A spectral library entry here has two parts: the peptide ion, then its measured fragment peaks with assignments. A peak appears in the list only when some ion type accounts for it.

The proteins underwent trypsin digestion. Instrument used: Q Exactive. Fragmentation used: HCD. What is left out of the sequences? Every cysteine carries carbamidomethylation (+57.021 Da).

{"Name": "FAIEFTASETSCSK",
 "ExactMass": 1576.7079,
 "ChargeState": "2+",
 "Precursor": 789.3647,
 "msms": [[120.081,100,"imm. F"],[129.103,37,"y1-H2O+"],[130.087,12,"y1-NH3+"],[133.043,8,"imm. C(cam)"],[147.113,20,"y1+"],[157.134,15,"AI-CO internal"],[173.092,5,"TA internal"],[185.129,16,"AI internal"],[191.118,60,"a2+"],[215.139,22,"IE-CO internal"],[217.083,5,"SE internal"],[219.113,93,"b2+"],[231.115,9,"FT-H2O internal"],[234.145,15,"y2+"],[243.134,32,"IE internal"],[248.070,5,"SC internal"],[249.123,14,"FT internal"],[259.108,5,"EF-H2O internal"],[277.119,11,"EF internal"],[314.171,7,"AIE internal"],[332.197,14,"b3+"],[389.168,5,"TASE internal"],[394.176,31,"y3+"],[481.208,38,"y4+"],[582.257,41,"y5+"],[693.287,5,"y6-H2O+"],[711.299,16,"y6+"],[780.320,6,"y7-H2O+"],[798.329,38,"y7+"],[869.367,35,"y8+"],[952.397,7,"y9-H2O+"],[970.417,36,"y9+"],[1099.470,8,"y10-H2O+"],[1117.486,30,"y10+"],[1228.515,8,"y11-H2O+"],[1246.527,17,"y11+"]]}
Confidence: confident

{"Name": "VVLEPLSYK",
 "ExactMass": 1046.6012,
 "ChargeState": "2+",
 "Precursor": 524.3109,
 "msms": [[129.102,40,"y1-H2O+"],[130.086,19,"y1-NH3+"],[136.076,20,"imm. Y"],[147.113,31,"y1+"],[171.149,100,"a2+"],[173.128,6,"LS-CO internal"],[183.113,5,"LS-H2O internal"],[183.149,17,"PL-CO internal"],[185.165,7,"VL-CO internal"],[199.144,34,"b2+"],[201.124,15,"LS internal"],[211.144,18,"PL internal"],[213.160,3,"VL internal"],[215.139,19,"LE-CO internal"],[223.108,6,"SY-CO internal"],[243.134,12,"LE internal"],[251.103,2,"SY internal"],[280.166,14,"PLS-H2O internal"],[298.176,24,"PLS internal"],[304.177,5,"y5++"],[310.176,16,"y2+"],[340.187,3,"LEP internal"],[379.199,3,"y3-H2O+"],[397.208,37,"y3+"],[461.239,3,"PLSY internal"],[510.293,7,"y4+"],[589.334,7,"y5-H2O+"],[607.346,70,"y5+"],[718.376,10,"y6-H2O+"],[736.387,7,"y6+"],[849.470,17,"y7+"]]}
Confidence: confident

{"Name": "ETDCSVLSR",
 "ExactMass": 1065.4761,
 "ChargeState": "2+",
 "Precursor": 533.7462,
 "msms": [[133.043,35,"imm. C(cam)"],[158.093,14,"y1-NH3+"],[175.119,64,"y1+"],[187.108,8,"SV internal"],[201.123,9,"LS internal"],[203.103,20,"a2+"],[213.087,20,"b2-H2O+"],[217.082,7,"TD internal"],[245.125,22,"y2-NH3+"],[248.069,7,"CS internal"],[262.151,55,"y2+"],[276.065,9,"DC internal"],[328.114,29,"b3-H2O+"],[329.126,8,"CSV-H2O internal"],[347.137,7,"CSV internal"],[357.221,6,"y3-H2O+"],[358.208,15,"y3-NH3+"],[375.235,77,"y3+"],[474.304,47,"y4+"],[543.324,7,"y5-H2O+"],[561.336,100,"y5+"],[704.343,6,"y6-NH3+"],[721.367,58,"y6+"],[836.394,50,"y7+"]]}
Confidence: confident

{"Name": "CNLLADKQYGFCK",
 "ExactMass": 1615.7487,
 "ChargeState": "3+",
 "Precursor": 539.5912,
 "msms": [[120.081,43,"imm. F"],[129.102,100,"y1-H2O+"],[130.086,23,"y1-NH3+"],[133.043,63,"a1+"],[136.076,50,"imm. Y"],[147.113,26,"y1+"],[193.098,9,"YG-CO internal"],[199.181,13,"LL-CO internal"],[200.140,18,"NL-CO internal"],[205.097,6,"GF internal"],[221.092,5,"YG internal"],[227.176,7,"LL internal"],[228.135,9,"NL internal"],[244.130,13,"DK internal"],[257.070,7,"b2-H2O+"],[257.161,5,"KQ internal"],[258.055,22,"b2-NH3+"],[275.081,52,"b2+"],[289.132,10,"y2-H2O+"],[290.116,8,"y2-NH3+"],[307.143,51,"y2+"],[360.171,5,"a3+"],[368.161,5,"YGF internal"],[371.138,10,"b3-NH3+"],[388.165,22,"b3+"],[443.226,7,"ADKQ internal"],[454.211,12,"y3+"],[465.729,6,"y7++"],[511.234,32,"y4+"],[674.297,31,"y5+"],[785.328,21,"y6-NH3+"],[802.355,9,"y6+"],[930.451,6,"y7+"],[1045.482,7,"y8+"],[1116.514,6,"y9+"]]}
Confidence: confident

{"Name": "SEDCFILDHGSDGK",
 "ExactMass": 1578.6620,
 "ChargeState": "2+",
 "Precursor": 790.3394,
 "msms": [[120.081,39,"imm. F"],[129.102,53,"y1-H2O+"],[130.087,20,"y1-NH3+"],[133.043,27,"imm. C(cam)"],[147.113,32,"y1+"],[186.124,12,"y2-H2O+"],[189.087,83,"a2+"],[195.088,14,"HG internal"],[204.135,60,"y2+"],[217.082,95,"b2+"],[245.077,18,"ED internal"],[248.070,13,"DC-CO internal"],[253.093,17,"DH internal"],[276.065,45,"DC internal"],[280.111,31,"CF-CO internal"],[308.107,23,"CF internal"],[314.096,13,"b3-H2O+"],[319.162,13,"y3+"],[332.108,54,"b3+"],[366.177,13,"LDH internal"],[397.147,27,"DHGS internal"],[406.194,19,"y4+"],[421.192,12,"CFI internal"],[423.135,23,"DCF internal"],[445.203,14,"y5-H2O+"],[463.215,71,"y5+"],[492.144,19,"b4+"],[582.263,28,"y6-H2O+"],[600.274,100,"y6+"],[611.216,10,"a5+"],[639.210,14,"b5+"],[697.291,15,"y7-H2O+"],[715.300,53,"y7+"],[810.377,21,"y8-H2O+"],[828.386,72,"y8+"],[923.461,13,"y9-H2O+"],[941.469,43,"y9+"],[1070.522,9,"y10-H2O+"],[1088.541,27,"y10+"],[1248.570,8,"y11+"]]}
Confidence: confident